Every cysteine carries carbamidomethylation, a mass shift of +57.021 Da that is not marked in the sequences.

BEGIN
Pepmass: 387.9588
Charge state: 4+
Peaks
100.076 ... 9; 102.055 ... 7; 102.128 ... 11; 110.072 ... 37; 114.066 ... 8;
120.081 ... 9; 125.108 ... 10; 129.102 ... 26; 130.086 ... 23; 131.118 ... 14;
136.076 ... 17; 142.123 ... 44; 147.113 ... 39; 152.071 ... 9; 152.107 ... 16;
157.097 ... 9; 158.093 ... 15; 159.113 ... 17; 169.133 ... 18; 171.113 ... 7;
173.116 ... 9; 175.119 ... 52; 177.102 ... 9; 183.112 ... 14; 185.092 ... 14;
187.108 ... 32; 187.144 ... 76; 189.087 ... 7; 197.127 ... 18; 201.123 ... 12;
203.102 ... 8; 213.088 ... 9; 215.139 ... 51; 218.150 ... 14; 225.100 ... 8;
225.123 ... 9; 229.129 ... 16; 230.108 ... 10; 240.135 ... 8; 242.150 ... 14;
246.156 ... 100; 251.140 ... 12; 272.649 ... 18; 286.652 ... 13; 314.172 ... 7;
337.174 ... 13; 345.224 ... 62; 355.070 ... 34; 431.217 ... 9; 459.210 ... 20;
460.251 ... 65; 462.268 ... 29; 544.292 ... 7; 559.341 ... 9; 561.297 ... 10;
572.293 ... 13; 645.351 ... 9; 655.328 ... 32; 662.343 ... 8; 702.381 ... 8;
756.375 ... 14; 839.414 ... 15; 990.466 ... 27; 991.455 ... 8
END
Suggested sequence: LTPSHHLTTTDVAR (confidence 99%)
PTMs: none; Chemical formula: C66H109N21O22; Explained intensity: 50%; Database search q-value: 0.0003; Protein match: Dolichyl-diphosphooligosaccharide--protein glycosyltransferase subunit 2 isoform X1 (rpn2, A0AC58GPH3); Residues: 21-34; Organism: Danio rerio; Cleavage: one end was not made by the enzyme; Order taken from the database: L1-T2, P3-H6, L7-T8
Peak identities: 175.119 y1 | 246.156 y2 | 345.224 y3 | 173.116 y3^2+ | 460.251 y4 | 561.297 y5 | 662.343 y6 | 215.139 b2 | 337.174 b6^2+ | 158.093 y1-NH3 | 229.129 y2-NH3 | 197.127 b2-H2O | 655.328 b6-H2O | 187.144 a2 | 157.097 PS-CO internal | 171.113 VA internal | 185.092 PS internal | 203.102 TT internal | 459.210 PSHH internal | 572.293 PSHHL internal | 110.072 immonium H

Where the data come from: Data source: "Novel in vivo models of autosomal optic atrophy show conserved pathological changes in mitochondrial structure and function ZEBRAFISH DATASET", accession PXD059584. Biological source: Danio rerio. Sample details: material: larval heads. Proteins were subjected to digestion with trypsin. Data acquired on Q Exactive. Fragments with a clear isotope pattern were recalculated as singly charged ions.